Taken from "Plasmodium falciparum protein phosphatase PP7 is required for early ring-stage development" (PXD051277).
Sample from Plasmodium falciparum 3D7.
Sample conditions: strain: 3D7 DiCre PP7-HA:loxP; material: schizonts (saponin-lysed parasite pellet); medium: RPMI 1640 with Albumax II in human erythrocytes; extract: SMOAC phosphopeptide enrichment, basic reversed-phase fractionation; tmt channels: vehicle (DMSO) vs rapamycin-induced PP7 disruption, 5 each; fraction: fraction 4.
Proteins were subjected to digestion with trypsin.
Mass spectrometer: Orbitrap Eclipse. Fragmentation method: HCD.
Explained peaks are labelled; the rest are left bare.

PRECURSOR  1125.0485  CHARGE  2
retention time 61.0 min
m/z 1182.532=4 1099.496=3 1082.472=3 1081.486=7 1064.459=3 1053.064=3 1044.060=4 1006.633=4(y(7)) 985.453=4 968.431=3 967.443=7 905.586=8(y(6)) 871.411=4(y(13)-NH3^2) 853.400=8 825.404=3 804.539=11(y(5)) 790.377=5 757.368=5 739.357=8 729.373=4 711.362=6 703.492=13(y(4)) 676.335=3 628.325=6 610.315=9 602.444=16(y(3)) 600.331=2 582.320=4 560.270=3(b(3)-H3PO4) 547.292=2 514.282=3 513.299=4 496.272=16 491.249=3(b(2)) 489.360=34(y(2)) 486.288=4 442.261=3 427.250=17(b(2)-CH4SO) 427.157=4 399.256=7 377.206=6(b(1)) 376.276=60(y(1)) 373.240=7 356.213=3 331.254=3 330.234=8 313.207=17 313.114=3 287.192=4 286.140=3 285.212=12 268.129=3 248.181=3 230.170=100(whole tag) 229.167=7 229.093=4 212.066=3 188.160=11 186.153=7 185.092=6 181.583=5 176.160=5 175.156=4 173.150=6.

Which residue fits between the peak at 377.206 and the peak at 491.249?
Spacing 114.043 -> asparagine (N), residue mass 114.043.

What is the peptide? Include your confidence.
(+229.16)-M(+15.99)NS(+79.97)NENNNTTTTIIK(+229.16), 0.98